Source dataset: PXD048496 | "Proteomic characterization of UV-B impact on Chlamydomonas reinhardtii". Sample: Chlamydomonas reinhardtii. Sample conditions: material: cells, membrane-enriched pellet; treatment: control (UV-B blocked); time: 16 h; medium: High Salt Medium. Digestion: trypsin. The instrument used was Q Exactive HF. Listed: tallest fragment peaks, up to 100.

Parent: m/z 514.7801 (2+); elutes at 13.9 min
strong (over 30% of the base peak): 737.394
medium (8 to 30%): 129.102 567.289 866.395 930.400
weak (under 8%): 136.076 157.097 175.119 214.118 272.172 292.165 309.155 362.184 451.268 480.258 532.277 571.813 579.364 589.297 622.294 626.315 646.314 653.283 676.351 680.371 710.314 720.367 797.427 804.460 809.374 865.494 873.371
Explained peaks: 175.119 [y1] | 480.258 [y4] | 567.289 [y5] | 680.371 [y6] | 737.394 [y7] | 865.494 [y8] | 292.165 [b2] | 362.184 [y3-NH3] | 720.367 [y7-NH3] | 532.277 [b5-NH3] | 136.076 [imm Y]
Possible peptides:
* YKGISTGFR [0.99]
PTMs: none
Bond coverage: 6 of 8
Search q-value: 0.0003
From protein: CR057 protein (CHLRE_03g172300v5, Q84X74)
Measured neutral mass: 1027.546 Da
Stretches of unproven order: T6-F8